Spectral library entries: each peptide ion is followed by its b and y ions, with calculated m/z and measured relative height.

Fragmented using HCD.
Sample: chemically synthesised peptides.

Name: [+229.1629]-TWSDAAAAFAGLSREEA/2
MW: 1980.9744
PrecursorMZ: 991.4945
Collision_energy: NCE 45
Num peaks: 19
331.218 94 b1
504.241 10 y4
517.297 17 b2
591.273 9 y5
604.329 13 b3
719.356 100 b4
761.379 12 y7
790.393 53 b5
832.416 8 y8
861.430 55 b6
932.468 37 b7
979.484 9 y9
1003.505 25 b8
1050.521 8 y10
1121.559 7 y11
1150.573 3 b9
1192.596 15 y12
1221.610 3 b10
1263.633 20 y13

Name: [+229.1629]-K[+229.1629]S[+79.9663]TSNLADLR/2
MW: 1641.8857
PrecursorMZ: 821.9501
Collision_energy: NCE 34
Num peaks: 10
175.119 13 y1
288.203 100 y2
403.230 2 y3
474.267 1 y4
587.428 7 b1
678.352 2 b8^2
701.394 1 y6
788.426 2 y7
889.474 4 y8
1355.697 2 b8

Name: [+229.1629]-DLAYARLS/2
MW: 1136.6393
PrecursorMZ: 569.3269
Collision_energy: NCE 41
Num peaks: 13
106.050 7 y1
219.134 10 y2
345.197 46 b1
375.235 4 y3
446.272 18 y4
458.281 40 b2
460.264 38 b6^2
529.318 100 b3
609.336 10 y5
680.373 15 y6
692.382 73 b4
763.419 35 b5
793.457 70 y7

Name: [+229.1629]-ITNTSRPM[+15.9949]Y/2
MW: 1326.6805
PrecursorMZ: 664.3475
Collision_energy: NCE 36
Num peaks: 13
182.081 6 y1
329.117 7 y2
343.254 71 b1
426.169 46 y3
444.302 28 b2
451.766 100 b6^2
500.293 13 b7^2
558.345 33 b3
573.811 8 b8^2
659.393 51 b4
746.425 45 b5
902.526 8 b6
985.441 37 y8

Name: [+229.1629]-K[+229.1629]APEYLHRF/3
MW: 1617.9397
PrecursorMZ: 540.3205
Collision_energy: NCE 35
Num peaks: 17
166.086 11 y1
294.218 53 b1^2
322.187 11 y2
329.736 69 b2^2
442.784 79 b4^2
459.246 13 y3
481.248 9 y7^2
524.316 83 b5^2
572.330 17 y4
580.858 100 b6^2
587.428 15 b1
649.387 45 b7^2
735.394 38 y5
961.489 47 y7
1032.526 21 y8
1047.624 9 b5
1160.708 8 b6

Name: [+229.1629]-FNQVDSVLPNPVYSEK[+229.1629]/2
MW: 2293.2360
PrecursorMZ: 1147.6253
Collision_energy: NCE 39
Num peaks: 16
376.276 51 y1
377.239 27 b1
491.282 35 b2
505.318 17 y2
592.350 53 y3
619.340 54 b3
718.409 26 b4
755.414 70 y4
833.435 100 b5
920.468 75 b6
951.535 68 y6
1019.536 77 b7
1132.620 61 b8
1162.631 79 y8
1275.715 24 y9
1461.815 13 y11

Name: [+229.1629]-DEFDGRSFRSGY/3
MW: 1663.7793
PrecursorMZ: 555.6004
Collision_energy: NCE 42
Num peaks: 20
182.081 31 y1
239.103 15 y2
326.135 3 y3
345.197 44 b1
436.722 2 y7^2
465.233 100 y8^2
474.240 84 b2
475.232 17 b6^2
482.236 11 y4
518.748 5 b7^2
522.747 3 y9^2
592.283 6 b8^2
596.281 6 y10^2
621.308 30 b3
629.304 21 y5
660.802 13 y11^2
670.333 2 b9^2
716.336 53 y6
736.335 82 b4
793.357 8 b5

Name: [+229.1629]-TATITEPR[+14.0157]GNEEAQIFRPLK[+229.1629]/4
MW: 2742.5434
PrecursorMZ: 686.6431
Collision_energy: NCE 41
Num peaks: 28
248.176 7 y4^3
293.710 7 y3^2
331.218 14 b1
376.276 29 y1
402.255 16 b2
489.360 11 y2
503.303 47 b3
565.866 4 y7^2
586.413 68 y3
601.385 20 y8^2
616.387 27 b4
633.365 100 y14^3
642.859 4 b10^2
665.906 9 y9^2
707.380 12 b11^2
717.434 24 b5
730.427 7 y10^2
771.902 24 b12^2
781.439 9 y18^3
787.449 4 y11^2
805.118 5 y19^3
807.420 21 b13^2
815.959 39 y12^2
846.477 41 b6
871.450 35 b14^2
927.992 5 b15^2
1001.526 6 b16^2
1207.174 3 y19^2

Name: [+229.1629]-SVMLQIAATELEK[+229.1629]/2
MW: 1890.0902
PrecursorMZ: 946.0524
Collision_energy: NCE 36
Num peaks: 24
317.202 41 b1
376.276 53 y1
416.271 57 b2
505.318 26 y2
547.311 82 b3
618.402 30 y3
660.395 58 b4
747.445 16 y4
788.454 100 b5
848.493 26 y5
901.538 46 b6
919.530 34 y6
972.575 37 b7
990.567 57 y7
1043.612 17 b8
1103.651 30 y8
1144.660 8 b9
1231.710 21 y9
1273.702 8 b10
1344.794 13 y10
1386.786 4 b11
1475.834 12 y11
1515.829 5 b12
1574.902 4 y12

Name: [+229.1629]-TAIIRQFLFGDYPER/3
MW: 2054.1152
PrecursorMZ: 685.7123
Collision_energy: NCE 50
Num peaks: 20
175.119 100 y1
304.162 6 y2
331.218 37 b1
392.766 9 b5^2
401.214 22 y3
402.255 92 b2
456.795 6 b6^2
515.339 88 b3
530.329 8 b7^2
564.278 70 y4
586.871 5 b8^2
628.423 24 b4
679.305 1 y5
688.916 1 b10^2
736.326 5 y6
746.430 6 b11^2
784.524 7 b5
883.394 5 y7
996.479 3 y8
1143.547 3 y9

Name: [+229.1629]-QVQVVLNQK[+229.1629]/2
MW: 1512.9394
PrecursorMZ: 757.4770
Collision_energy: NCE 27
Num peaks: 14
358.229 100 b1
376.276 66 y1
457.297 94 b2
504.334 29 y2
585.356 68 b3
618.377 55 y3
684.424 46 b4
731.461 76 y4
783.493 74 b5
830.530 63 y5
896.577 33 b6
929.598 35 y6
1057.657 65 y7
1156.725 60 y8

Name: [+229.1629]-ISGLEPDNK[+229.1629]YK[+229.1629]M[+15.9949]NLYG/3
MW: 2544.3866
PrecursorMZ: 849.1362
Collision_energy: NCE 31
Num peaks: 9
343.254 60 b1
600.392 20 b4
706.911 40 b9^2
729.434 100 b5
788.443 20 b10^2
802.947 100 y9^2
908.987 40 y11^2
941.514 100 b7
1102.077 20 y15^2

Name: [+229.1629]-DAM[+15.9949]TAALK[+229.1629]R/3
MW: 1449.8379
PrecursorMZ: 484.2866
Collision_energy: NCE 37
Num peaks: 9
175.119 65 y1
345.197 24 b1
394.271 100 y5^2
416.234 24 b2
444.795 24 y6^2
553.831 6 y8^2
563.270 12 b3
638.870 12 b8^2
664.317 12 b4

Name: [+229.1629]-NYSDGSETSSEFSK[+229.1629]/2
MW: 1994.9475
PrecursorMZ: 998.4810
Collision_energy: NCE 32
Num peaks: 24
344.213 40 b1
376.276 43 y1
463.308 31 y2
507.276 29 b2
594.308 13 b3
610.376 30 y3
709.335 100 b4
739.419 9 y4
766.357 7 b5
826.451 14 y5
853.389 9 b6
913.483 13 y6
982.432 17 b7
1014.531 24 y7
1083.479 14 b8
1143.573 9 y8
1230.605 9 y9
1257.543 8 b10
1287.627 84 y10
1386.586 13 b11
1402.654 15 y11
1489.686 18 y12
1533.654 11 b12
1620.686 6 b13